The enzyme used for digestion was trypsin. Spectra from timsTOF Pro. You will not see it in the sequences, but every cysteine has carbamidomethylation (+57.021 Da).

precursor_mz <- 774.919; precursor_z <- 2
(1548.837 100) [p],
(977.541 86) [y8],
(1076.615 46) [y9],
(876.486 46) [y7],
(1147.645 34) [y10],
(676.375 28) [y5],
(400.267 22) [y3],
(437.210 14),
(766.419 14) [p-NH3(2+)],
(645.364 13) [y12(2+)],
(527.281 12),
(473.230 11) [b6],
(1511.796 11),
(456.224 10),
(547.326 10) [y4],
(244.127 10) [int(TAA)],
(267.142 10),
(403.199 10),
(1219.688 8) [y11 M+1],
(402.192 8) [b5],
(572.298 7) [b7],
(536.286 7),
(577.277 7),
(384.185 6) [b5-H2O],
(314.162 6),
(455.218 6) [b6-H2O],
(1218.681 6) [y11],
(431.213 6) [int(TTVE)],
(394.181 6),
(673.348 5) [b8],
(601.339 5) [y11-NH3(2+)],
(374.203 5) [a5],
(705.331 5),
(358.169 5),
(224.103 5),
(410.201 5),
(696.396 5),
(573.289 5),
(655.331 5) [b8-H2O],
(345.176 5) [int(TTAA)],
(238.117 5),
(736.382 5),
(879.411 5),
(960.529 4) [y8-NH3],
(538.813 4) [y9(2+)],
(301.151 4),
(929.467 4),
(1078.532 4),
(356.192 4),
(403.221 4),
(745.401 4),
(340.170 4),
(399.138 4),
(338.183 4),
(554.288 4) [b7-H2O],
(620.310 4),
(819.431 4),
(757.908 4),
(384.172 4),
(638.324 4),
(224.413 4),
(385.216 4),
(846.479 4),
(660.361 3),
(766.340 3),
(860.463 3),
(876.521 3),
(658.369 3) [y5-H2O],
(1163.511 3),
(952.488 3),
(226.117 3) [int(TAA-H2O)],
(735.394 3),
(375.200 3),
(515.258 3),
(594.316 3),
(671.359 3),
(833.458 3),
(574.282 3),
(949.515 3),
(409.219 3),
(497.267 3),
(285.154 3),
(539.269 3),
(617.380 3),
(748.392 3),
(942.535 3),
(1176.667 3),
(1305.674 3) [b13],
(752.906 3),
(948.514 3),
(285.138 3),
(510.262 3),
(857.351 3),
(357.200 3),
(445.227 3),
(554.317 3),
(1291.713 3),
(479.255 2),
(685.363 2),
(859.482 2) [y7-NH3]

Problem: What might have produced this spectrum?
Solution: GTTAAAVTTVEFRPK
ID confidence: high